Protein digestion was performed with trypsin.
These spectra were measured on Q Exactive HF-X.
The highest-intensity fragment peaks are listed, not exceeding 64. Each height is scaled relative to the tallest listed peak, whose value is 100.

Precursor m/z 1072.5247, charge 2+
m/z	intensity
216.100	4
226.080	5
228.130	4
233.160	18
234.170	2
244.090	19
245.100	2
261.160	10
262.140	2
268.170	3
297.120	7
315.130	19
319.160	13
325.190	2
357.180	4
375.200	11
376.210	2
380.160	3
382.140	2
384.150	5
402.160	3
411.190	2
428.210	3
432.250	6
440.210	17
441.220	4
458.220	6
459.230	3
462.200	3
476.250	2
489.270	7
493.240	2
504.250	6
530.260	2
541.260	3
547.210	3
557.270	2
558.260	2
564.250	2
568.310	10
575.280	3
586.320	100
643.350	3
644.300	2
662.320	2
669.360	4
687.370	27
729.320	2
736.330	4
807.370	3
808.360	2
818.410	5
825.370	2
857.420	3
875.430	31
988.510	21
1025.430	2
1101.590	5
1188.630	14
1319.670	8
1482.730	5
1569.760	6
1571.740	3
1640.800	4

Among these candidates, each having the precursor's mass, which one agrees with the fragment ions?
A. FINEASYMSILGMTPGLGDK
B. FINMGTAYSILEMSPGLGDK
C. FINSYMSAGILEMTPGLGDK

A, that is, FINEASYMSILGMTPGLGDK.

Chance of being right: 0.99
Identified fragments:
261.160: b2
262.140: y2
297.120: int. NEA-H2O
315.130: int. NEA
319.160: y3
325.190: int. PGLG
357.180: int. INE
375.200: b3
402.160: int. NEAS
432.250: y4
476.250: a4
489.270: y5
504.250: b4
557.270: b5-H2O
558.260: b5-NH3
568.310: y6-H2O
575.280: b5
586.320: y6
644.300: b6-H2O
662.320: b6
669.360: y7-H2O
687.370: y7
807.370: b7-H2O
808.360: b7-NH3
818.410: y8
825.370: b7
857.420: y9-H2O
875.430: y9
988.510: y10
1025.430: b9-H2O
1101.590: y11
1188.630: y12
1319.670: y13
1482.730: y14
1569.760: y15
1640.800: y16